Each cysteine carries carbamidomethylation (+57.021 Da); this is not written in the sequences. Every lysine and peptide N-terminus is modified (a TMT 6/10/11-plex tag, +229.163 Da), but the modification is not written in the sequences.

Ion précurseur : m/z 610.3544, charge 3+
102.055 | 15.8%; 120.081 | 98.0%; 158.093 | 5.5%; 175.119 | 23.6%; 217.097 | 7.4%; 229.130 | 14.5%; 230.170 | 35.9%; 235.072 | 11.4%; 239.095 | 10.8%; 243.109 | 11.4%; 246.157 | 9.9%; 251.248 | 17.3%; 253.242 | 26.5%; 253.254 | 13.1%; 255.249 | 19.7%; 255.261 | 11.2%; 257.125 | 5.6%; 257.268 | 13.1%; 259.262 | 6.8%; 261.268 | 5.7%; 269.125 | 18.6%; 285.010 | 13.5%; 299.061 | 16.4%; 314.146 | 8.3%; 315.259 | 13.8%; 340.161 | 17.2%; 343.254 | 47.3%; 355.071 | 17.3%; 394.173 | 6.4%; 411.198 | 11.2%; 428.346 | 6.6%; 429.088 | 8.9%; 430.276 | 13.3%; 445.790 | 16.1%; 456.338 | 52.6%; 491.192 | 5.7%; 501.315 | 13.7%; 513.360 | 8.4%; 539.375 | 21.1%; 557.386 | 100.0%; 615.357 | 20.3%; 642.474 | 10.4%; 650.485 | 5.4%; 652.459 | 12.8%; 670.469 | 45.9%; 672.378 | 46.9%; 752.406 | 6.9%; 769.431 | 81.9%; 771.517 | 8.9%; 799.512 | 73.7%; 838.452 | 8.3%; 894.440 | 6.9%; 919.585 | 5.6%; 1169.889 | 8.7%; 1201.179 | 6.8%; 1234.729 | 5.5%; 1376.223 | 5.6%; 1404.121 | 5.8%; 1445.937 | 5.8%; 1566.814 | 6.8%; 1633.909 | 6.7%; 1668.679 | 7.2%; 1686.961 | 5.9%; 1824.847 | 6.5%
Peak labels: {"y1+": 175.119, "y2+": 246.157, "y4+": 430.276, "y5+": 501.315, "y6+": 615.357, "y7+": 672.378, "y8+": 769.431, "b1+": 343.254, "b2+": 456.338, "b3+": 557.386, "b4+": 670.469, "b5+": 799.512, "y1-NH3+": 158.093, "y2-NH3+": 229.130, "y8-NH3+": 752.406, "b3-H2O+": 539.375, "b4-H2O+": 652.459, "a1+": 315.259, "a2+": 428.346, "a4+": 642.474, "a5+": 771.517, "int GNA": 243.109, "int NAA": 257.125, "int NPG": 269.125, "int GNAA": 314.146, "int PGNA": 340.161, "int PGNAA": 411.198, "imm. E": 102.055, "imm. F": 120.081, "intact tag": 230.170}
Best candidate: LITLEFNPGNAAIAR (confidence 99%)
Modified residues: only the fixed ones; Intensity explained: 72%; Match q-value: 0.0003; Protein match: catechol O-methyltransferase (A0A3Q2G899); Location: 136-150; Observed mass: 1828.041 Da

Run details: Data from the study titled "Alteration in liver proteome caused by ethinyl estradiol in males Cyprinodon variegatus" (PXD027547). Origin (species): Cyprinodon variegatus. Conditions of this sample: run type: fraction series; material: liver; sex: male; TMT mix: 5 ethinyl estradiol 100 ng/L pools and 5 solvent control (DMSO) pools; time: 7 days exposure. Protein cleavage by trypsin. Note that the instrument was LTQ Orbitrap Elite.